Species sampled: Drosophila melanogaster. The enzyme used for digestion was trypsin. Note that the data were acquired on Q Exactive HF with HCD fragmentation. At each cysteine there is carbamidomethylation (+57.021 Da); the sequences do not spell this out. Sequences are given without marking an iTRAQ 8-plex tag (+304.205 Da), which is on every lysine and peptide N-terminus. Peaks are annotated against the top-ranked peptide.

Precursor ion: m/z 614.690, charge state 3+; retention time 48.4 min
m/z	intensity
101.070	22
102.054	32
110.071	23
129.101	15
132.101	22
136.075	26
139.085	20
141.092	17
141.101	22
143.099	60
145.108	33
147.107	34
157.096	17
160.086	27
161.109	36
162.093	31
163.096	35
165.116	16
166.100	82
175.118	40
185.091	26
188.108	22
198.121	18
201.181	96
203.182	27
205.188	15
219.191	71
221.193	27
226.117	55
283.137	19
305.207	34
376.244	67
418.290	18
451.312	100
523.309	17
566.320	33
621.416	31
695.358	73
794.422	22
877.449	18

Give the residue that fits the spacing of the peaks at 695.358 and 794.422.
Measured gap 99.064 versus residue mass 99.068: a match to valine (V).

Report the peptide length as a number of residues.
Its length is 12 residues.

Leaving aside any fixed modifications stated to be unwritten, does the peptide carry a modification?
No, there is none to report.

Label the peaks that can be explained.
{"451.312": "y1 +K", "621.416": "y3 +GL", "376.244": "b1 +A", "523.309": "b2 +F", "695.358": "b4 +GD", "794.422": "b5 +V", "877.449": "b6-H2O", "283.137": "PQG internal", "101.070": "immonium Q", "305.207": "cleaved tag"}

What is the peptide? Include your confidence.
AFGDVTTPQGLK
Estimated confidence: 0.99

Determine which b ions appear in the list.
b1, b2, b4 and b5.

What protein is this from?
Probable elongation factor 1-beta (eEF1beta, O96827), residues 2 to 13.

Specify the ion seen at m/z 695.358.
Ion: b4. m/z: 695.358. Corresponds to the first 4 residues (AFGD), charge 1+.